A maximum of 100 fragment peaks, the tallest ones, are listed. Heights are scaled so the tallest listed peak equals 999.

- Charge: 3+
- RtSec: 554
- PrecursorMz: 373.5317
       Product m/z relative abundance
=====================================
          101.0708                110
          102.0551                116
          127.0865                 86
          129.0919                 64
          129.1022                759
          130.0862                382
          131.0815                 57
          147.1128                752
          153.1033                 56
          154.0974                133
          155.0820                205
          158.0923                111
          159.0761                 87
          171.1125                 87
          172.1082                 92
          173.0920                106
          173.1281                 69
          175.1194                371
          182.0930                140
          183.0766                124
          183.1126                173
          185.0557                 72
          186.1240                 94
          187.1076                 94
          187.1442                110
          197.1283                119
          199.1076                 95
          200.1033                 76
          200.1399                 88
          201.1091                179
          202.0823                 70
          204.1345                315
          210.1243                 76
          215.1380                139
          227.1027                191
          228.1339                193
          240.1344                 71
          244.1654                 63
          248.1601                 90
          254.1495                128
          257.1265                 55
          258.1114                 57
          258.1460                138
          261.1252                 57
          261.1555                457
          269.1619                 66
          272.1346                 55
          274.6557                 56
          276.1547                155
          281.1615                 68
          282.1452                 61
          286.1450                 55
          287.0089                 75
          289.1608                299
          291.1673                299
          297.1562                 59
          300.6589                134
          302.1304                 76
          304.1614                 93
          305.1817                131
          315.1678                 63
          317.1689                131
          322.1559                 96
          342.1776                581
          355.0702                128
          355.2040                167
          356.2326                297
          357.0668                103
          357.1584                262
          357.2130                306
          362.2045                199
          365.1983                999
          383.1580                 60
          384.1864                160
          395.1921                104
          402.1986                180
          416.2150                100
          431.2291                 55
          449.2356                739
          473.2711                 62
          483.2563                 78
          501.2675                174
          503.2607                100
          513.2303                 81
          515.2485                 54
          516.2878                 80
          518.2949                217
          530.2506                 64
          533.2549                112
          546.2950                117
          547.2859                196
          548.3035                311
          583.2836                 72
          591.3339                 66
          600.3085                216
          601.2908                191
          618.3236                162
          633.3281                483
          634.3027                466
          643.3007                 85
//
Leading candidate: KADSVANQGTK - very high
Molecular formula: C45H79N15O18
Theoretical neutral mass: 1117.5728 Da
Mass error: +0.5 ppm
Share of listed intensity explained: 27%
Taxon: Homo sapiens
Annotation:
y(1)-H2O	129.1022
y(1)	147.1128
y(1)-NH3	130.0862
y(6)-H2O	600.3085
y(5)	547.2859
y(6)-NH3	601.2908
b(4)	402.1986
b(5)	501.2675
b(2)-NH3	183.1126
y(6)	618.3236
b(4)-H2O	384.1864
int. SVA	258.1460
y(6)-H2O++	300.6589
y(3)	305.1817
Imm-Q	101.0708
y(4)-NH3	416.2150
y(2)	248.1601
b(2)	200.1399
b(5)-H2O	483.2563
int. SVA-H2O	240.1344
y(5)-NH3	530.2506
b(3)	315.1678
a(5)	473.2711
b(3)-H2O	297.1562
Probable second peptide in the scan: QAVSASGK (2+, m/z 374.20): b(2) 200.1033, y(2) 204.1345, y(3) 291.1673, y(4) 362.2045, y(5) 449.2356, y(6) 548.3035

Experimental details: The study covers Homo sapiens and Mus musculus. Conditions of this sample: material: pancreatic islets. The proteins underwent trypsin digestion. The mass spectrometer used was Q Exactive, with HCD as the fragmentation method.